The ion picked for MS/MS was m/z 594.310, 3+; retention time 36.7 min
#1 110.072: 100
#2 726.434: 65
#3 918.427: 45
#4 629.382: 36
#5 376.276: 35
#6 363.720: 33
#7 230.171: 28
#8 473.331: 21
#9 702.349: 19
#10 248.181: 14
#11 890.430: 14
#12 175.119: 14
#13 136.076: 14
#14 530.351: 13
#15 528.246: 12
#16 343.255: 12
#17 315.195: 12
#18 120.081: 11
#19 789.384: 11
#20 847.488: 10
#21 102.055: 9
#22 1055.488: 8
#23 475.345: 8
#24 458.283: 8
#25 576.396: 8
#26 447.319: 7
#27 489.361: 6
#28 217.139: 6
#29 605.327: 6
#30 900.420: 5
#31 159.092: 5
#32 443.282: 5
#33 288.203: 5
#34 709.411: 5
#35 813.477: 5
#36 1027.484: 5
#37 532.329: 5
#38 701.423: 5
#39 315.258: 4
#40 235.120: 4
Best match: [TMT6plex]-LDEDSEHPPMILR (very strong, 99%)
Molecular formula: C74[13C]4H126N19[15N]O25S | Monoisotopic mass: 1779.9028 Da | Share of listed intensity explained: 71% | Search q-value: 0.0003 | Protein match: WD repeat domain phosphoinositide-interacting protein 2 (Wipi2, Q6AY57) | Position in protein: 431-443 | Species: Rattus norvegicus
Peak annotations: 175.119 is y1, 288.203 is y2, 532.329 is y4, 629.382 is y5, 315.195 is y5(2+), 726.434 is y6, 363.720 is y6(2+), 343.255 is b1, 458.283 is b2, 702.349 is b4, 789.384 is b5, 918.427 is b6, 1055.488 is b7, 528.246 is b7(2+), 709.411 is y6-NH3, 900.420 is b6-H2O, 315.258 is a1, 890.430 is a6, 235.120 is int HP, 102.055 is immonium E, 110.072 is immonium H, 230.171 is cleaved tag

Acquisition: Material from Rattus norvegicus was analysed. The sample: material: adenohypophysis; multiplexed conditions: negative control and GnRH (gonadorelin) treated. Cleavage enzyme: trypsin. Peptides were fragmented with HCD and the spectra were recorded on Q Exactive HF.